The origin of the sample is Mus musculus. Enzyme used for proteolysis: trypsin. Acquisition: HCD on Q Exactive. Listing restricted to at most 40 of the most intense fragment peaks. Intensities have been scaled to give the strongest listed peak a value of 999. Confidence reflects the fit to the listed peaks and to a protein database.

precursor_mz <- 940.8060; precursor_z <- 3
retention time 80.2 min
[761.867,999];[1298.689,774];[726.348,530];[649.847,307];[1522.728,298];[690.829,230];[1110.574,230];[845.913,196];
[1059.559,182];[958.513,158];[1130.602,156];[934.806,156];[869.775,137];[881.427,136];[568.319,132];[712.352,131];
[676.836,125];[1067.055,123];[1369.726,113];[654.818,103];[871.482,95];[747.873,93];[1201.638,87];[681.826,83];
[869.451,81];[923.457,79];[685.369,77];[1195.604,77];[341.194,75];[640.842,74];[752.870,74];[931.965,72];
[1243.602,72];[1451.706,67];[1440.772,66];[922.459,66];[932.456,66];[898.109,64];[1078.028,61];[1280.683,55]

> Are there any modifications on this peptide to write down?
No, there is none to report.

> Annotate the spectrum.
341.194 = y3 | 568.319 = y6 | 640.842 = y14-H2O++ | 649.847 = y14++ | 681.826 = b13-H2O++ | 685.369 = y15++ | 690.829 = b13++ | 726.348 = b14++ | 752.870 = b15-H2O++ | 761.867 = b15++ | 845.913 = b17++ | 871.482 = y9 | 881.427 = b18++ | 931.965 = b19++ | 934.806 = parent-H2O+++ | 958.513 = y10 | 1059.559 = y11 | 1067.055 = y22++ | 1110.574 = y23++ | 1130.602 = y12 | 1201.638 = y13 | 1243.602 = b12 | 1280.683 = y14-H2O | 1298.689 = y14 | 1369.726 = y15 | 1440.772 = y16 | 1451.706 = b14 | 1522.728 = b15

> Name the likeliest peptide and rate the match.
#1 VDSEGISPNRTSHAAPAATSGFVGAVGHK, probability 99%

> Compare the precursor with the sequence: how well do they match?
The deviation from the calculated m/z of 940.8056 is +0.4 ppm.

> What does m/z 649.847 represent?
The ion at m/z 649.847 is y14++, corresponding to the last 14 residues (PAATSGFVGAVGHK), charge 2+.

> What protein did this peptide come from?
Peroxisomal multifunctional enzyme type 2 (Hsd17b4, P51660), residues 302 to 330.